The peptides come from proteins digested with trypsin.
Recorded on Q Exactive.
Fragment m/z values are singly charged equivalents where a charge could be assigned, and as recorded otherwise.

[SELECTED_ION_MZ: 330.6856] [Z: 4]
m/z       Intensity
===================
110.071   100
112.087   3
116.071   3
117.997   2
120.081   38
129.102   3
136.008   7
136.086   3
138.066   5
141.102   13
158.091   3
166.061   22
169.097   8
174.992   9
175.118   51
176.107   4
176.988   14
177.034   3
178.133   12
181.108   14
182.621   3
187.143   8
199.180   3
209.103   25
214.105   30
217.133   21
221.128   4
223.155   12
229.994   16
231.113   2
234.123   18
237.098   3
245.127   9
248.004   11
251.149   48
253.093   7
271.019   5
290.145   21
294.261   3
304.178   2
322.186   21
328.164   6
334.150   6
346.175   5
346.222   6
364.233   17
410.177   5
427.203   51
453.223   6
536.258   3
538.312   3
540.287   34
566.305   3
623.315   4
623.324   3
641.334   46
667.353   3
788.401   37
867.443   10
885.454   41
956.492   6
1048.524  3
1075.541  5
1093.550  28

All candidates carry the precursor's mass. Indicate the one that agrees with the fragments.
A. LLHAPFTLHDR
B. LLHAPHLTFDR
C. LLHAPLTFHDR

Choice A (LLHAPFTLHDR). In terms of matched b and y ions, the counts are 12 for A, 8 for B and 10 for C.

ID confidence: confident
Fragment ions: 110.071 -> imm H, 112.087 -> imm R-NH3, 120.081 -> imm F, 141.102 -> internal AP-CO, 158.091 -> y1-NH3, 169.097 -> internal AP, 175.118 -> y1, 181.108 -> internal HA-CO, 182.621 -> b3 2+, 199.180 -> a2, 209.103 -> internal HA, 214.105 -> y3 2+, 217.133 -> internal PF-CO, 223.155 -> internal LH-CO, 245.127 -> internal PF, 251.149 -> internal LH, 253.093 -> internal HD, 290.145 -> y2, 322.186 -> internal LHA, 328.164 -> internal PFT-H2O, 346.175 -> internal PFT, 346.222 -> b3-H2O, 364.233 -> b3, 410.177 -> y3-NH3, 427.203 -> y3, 453.223 -> internal HAPF, 540.287 -> y4, 623.324 -> y5-H2O, 641.334 -> y5, 788.401 -> y6, 867.443 -> y7-H2O, 885.454 -> y7, 956.492 -> y8, 1075.541 -> y9-H2O, 1093.550 -> y9